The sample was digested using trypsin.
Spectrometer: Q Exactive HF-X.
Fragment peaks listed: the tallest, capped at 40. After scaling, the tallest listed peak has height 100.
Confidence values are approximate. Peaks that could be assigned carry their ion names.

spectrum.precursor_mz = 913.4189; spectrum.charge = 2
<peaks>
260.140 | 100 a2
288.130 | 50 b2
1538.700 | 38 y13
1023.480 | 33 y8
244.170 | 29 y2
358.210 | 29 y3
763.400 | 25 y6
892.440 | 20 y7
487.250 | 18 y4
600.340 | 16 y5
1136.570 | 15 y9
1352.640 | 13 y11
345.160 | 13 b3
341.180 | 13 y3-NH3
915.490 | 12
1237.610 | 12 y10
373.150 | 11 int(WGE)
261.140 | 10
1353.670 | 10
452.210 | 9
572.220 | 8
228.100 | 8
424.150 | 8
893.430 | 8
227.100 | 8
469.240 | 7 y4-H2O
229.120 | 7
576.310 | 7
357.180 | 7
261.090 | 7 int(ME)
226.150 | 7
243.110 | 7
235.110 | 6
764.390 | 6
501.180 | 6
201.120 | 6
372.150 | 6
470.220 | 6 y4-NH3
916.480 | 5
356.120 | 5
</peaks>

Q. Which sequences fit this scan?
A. TWGEDTLMEYLENPK (0.99)

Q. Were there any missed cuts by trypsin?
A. Zero missed sites.